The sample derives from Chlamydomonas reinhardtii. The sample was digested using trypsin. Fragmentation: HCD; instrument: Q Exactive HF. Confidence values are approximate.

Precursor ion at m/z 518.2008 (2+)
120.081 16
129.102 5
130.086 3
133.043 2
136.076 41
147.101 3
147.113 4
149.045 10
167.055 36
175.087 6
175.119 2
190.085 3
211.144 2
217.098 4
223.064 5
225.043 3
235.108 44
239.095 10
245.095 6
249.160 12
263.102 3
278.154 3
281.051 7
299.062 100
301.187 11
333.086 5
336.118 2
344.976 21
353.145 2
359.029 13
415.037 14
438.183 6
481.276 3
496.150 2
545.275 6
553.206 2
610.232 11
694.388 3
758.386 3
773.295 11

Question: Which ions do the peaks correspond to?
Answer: 147.113 = y1+ +K, 278.154 = y2+ +M, 438.183 = y3+ +C[Carbamidomethyl], 553.206 = y4+ +D, 610.232 = y5+ +G, 773.295 = y6+ +Y, 263.102 = b2+ +DF, 129.102 = y1-H2O+, 130.086 = y1-NH3+, 245.095 = b2-H2O+, 235.108 = a2+, 333.086 = GDC[Carbamidomethyl] internal, 336.118 = YGD internal, 496.150 = YGDC[Carbamidomethyl] internal, 120.081 = immonium F, 133.043 = immonium C(cam), 136.076 = immonium Y

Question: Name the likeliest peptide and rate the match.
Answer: DFYGDC[Carbamidomethyl]MK
Conf.: very high, 99%

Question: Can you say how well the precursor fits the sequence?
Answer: The error is +3.2 ppm relative to the theoretical m/z of 518.1992.

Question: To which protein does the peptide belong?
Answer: Dynein gamma chain, flagellar outer arm (ODA2, Q39575), residues 3390 to 3397; number of other genes with the same peptide: 1.